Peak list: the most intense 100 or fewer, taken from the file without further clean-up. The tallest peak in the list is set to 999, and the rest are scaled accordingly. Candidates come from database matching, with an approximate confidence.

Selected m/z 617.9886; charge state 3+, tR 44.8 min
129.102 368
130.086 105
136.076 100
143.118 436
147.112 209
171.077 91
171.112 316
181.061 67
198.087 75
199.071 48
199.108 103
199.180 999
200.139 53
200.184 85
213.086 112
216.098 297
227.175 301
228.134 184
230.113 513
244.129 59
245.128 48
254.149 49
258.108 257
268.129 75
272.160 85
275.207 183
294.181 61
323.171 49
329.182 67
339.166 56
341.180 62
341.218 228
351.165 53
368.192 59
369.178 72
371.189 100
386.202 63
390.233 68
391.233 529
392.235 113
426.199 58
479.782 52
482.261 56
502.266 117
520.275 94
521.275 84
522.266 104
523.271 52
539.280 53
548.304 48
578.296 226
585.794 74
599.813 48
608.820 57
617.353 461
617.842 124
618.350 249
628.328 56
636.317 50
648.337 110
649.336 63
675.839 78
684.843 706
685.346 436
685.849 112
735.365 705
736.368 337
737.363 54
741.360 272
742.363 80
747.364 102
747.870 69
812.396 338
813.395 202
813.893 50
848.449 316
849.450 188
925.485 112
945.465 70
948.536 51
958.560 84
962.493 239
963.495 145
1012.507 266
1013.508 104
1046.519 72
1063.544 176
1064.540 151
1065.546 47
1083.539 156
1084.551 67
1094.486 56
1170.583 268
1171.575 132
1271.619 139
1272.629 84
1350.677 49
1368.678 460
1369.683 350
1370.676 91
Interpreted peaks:
y1-18	129.10
y1-17	130.09
imm(Y)	136.08
y1	147.11
PT-28 internal	171.11
PT internal	199.11
a2	199.18
IN-28 internal	200.14
a2 isotope	200.18
b2	227.18
IN internal	228.13
NE[+14.0157]-28 internal	230.11
DK internal	244.13
ASL-18 internal	254.15
NE[+14.0157] internal	258.11
ASL internal	272.16
y2	275.21
b3	341.22
INE[+14.0157] internal	371.19
y3	390.23
y5	578.30
y11^2+	585.79
y12^2+	636.32
y13-18^2+	675.84
y13^2+	684.84
y13^2+ isotope	685.35
y13^2+ 2nd isotope	685.85
y6	741.36
y6 isotope	742.36
y14-18^2+	747.36
y14-18^2+ isotope	747.87
y7	812.40
y7 isotope	813.40
y8	925.49
y9	1012.51
y9 isotope	1013.51
y10	1083.54
y10 isotope	1084.55
y11	1170.58
y12	1271.62
y12 isotope	1272.63
y13-18	1350.68
y13	1368.68
y13 isotope	1369.68
y13 2nd isotope	1370.68
Matches:
1. IINE[+14.0157]PTSASLAYGMDKK - 0.90
Monoisotopic mass: 1850.9448 Da; Share of listed intensity explained: 56%; Cleavages seen: 14 of 16; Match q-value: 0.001; Observed mass: 1850.944 Da

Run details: Sample: Maribacter sp. MAR_2009_72. Experimental condition: strain: MAR_2009_72 (DSM 29384); material: cells; medium: HaHa_100V with 0.3 g/L casamino acids; treatment: galactose; dose: 2 g/L; time: harvest at OD600 0.25. Cleaved with trypsin. For these measurements the instrument was Q Exactive HF and fragmentation was done by HCD.